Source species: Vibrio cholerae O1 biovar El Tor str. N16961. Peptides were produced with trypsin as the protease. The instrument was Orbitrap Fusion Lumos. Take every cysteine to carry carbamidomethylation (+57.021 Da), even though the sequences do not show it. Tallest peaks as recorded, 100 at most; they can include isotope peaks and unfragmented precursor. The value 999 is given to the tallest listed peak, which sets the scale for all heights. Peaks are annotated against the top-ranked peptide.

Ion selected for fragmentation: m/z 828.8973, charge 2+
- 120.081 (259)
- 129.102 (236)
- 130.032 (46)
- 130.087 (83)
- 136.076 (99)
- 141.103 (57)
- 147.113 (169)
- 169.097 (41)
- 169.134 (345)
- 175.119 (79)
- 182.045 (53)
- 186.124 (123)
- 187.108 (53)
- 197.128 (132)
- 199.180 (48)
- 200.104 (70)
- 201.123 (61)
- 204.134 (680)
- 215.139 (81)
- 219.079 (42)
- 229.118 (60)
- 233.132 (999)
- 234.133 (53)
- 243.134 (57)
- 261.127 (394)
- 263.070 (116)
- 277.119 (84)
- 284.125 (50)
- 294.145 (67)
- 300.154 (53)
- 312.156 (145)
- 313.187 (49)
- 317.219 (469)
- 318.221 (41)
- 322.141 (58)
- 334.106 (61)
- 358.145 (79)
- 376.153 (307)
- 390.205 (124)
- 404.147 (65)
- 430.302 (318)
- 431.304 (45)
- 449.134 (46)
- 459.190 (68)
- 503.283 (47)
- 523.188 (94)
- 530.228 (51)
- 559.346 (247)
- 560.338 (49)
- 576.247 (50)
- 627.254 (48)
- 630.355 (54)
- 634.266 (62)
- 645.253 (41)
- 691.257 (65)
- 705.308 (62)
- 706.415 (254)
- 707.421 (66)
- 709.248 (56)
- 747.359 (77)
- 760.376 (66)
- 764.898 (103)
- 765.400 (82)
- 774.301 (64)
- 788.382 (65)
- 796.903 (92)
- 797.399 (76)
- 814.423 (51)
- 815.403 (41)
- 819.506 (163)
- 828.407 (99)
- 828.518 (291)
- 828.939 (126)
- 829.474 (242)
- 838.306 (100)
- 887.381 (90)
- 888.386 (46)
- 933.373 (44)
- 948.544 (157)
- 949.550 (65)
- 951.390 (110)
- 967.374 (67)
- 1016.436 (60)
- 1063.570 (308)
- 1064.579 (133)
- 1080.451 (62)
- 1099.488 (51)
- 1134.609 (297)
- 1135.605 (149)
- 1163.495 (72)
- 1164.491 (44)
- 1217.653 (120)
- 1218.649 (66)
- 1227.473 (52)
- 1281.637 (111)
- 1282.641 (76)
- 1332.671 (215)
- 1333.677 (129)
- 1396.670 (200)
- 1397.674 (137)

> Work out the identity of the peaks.
y(1) +K at 147.113 | y(2) +G at 204.134 | y(3) +L at 317.219 | y(4) +L at 430.302 | y(5) +E at 559.346 | y(6) +F at 706.415 | y(7) +L at 819.506 | y(8) +E at 948.544 | y(9) +D at 1063.570 | y(10) +A at 1134.609 | y(11) +M(ox) at 1281.637 | y(12) +D at 1396.670 | b(2) +M(ox)L at 261.127 | b(3) +D at 376.153 | b(4) +M(ox) at 523.188 | b(6) +AD at 709.248 | b(7) +E at 838.306 | b(8) +L at 951.390 | y(1)-H2O at 129.102 | y(1)-NH3 at 130.087 | y(2)-H2O at 186.124 | y(2)-NH3 at 187.108 | y(12)-CH4SO at 1332.671 | b(2)-CH4SO at 197.128 | b(3)-CH4SO at 312.156 | b(3)-H2O at 358.145 | b(4)-CH4SO at 459.190 | b(5)-CH4SO at 530.228 | b(6)-CH4SO at 645.253 | b(7)-CH4SO at 774.301 | b(8)-CH4SO at 887.381 | b(8)-H2O at 933.373 | b(9)-H2O at 1080.451 | b(10)-CH4SO at 1163.495 | a(2) at 233.132 | precursor-CH4SO^2 at 796.903 | int LD-CO at 201.123 | int EL-CO at 215.139 | int M(ox)A at 219.079 | int LD at 229.118 | int EL at 243.134 | int DM(ox) at 263.070 | int FE at 277.119 | int DM(ox)A at 334.106 | int ELF at 390.205 | int DM(ox)AD at 449.134 | imm(F) at 120.081 | a(2) 13C at 234.133 | y(3) 13C at 318.221 | y(4) 13C at 431.304 | y(6) 13C at 707.421 | precursor-CH4SO^2 13C at 797.399 | b(8)-CH4SO 13C at 888.386 | y(8) 13C at 949.550 | y(9) 13C at 1064.579 | y(10) 13C at 1135.605 | b(10)-CH4SO 13C at 1164.491 | y(11) 13C at 1282.641 | y(12)-CH4SO 13C at 1333.677 | y(12) 13C at 1397.674

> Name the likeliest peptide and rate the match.
M(ox)LDM(ox)ADELFELLGK (confidence 0.99)

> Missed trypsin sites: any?
No site was missed.

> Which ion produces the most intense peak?
mz=233.132; ion=a(2); description=the first 2 residues (ML), charge 1+, minus CO